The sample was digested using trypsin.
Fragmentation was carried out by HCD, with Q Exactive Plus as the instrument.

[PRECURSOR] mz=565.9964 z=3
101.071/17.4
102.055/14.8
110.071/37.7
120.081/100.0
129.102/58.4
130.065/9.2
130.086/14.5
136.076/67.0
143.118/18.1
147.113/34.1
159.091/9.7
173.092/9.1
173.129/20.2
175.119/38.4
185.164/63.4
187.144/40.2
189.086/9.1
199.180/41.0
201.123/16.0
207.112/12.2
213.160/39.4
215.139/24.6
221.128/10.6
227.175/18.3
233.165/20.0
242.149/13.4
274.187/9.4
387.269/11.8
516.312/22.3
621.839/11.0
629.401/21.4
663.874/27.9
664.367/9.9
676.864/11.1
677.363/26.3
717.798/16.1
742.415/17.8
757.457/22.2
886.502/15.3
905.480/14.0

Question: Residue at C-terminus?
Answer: Residue: arginine (R).

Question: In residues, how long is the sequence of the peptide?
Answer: Residue count: 13.

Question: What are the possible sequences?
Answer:
* VLIQNK[GG]EQLELVR - 0.99

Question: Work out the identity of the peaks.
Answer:
- 101.071: immonium Q
- 102.055: immonium E
- 175.119: y1
- 185.164: a2
- 213.160: b2
- 274.187: y2
- 387.269: y3
- 516.312: y4
- 621.839: y9^2
- 629.401: y5
- 676.864: y10-18^2
- 677.363: y10-17^2
- 742.415: y11^2
- 757.457: y6
- 886.502: y7

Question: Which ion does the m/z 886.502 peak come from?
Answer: m/z: 886.502 | Ion: y7 | Description: the last 7 residues (EQLELVR), charge 1+

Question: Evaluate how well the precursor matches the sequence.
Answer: Theoretical m/z 565.9966; mass error -0.3 ppm.

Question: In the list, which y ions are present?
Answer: y1, y2, y3, y4, y5, y6, y7, y9 and y11.